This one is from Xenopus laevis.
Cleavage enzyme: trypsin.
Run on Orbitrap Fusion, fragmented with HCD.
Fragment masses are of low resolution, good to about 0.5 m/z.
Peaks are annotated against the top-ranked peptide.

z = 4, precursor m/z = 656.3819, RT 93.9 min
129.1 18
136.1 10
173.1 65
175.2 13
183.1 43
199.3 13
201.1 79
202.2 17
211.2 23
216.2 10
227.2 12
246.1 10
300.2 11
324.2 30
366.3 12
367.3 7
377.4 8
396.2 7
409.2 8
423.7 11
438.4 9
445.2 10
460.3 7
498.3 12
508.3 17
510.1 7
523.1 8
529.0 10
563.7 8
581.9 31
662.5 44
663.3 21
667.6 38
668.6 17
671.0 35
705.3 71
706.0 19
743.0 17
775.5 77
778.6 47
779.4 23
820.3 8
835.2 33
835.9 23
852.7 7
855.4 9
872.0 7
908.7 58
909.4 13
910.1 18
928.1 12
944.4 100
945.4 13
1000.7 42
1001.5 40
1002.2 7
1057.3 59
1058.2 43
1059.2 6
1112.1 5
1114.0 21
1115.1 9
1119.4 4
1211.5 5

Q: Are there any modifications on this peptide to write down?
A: No, none to report.

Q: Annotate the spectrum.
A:
y1 +R	175.2
y2 +A	246.1
y12^2	671.0
y14^2 +SK	778.6
y15^2 +I	835.2
y16^2 +F	908.7
y17^2 +A	944.4
y18^2 +L	1000.7
y18^3	667.6
y19^2 +L	1057.3
y19^3	705.3
y20^2 +I	1114.0
y20^3	743.0
y21^3 +P	775.5
y22^2 +V	1211.5
b2 +SL	201.1
b3 +V	300.2
b4^2 +P	199.3
b5 +I	510.1
b2-H2O	183.1
a2	173.1

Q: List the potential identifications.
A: SLVPILLAFISKPNRVLENNASAR (confidence 99%)

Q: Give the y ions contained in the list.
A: y1, y2, y12, y14, y15, y16, y17, y18, y19, y20, y21 and y22.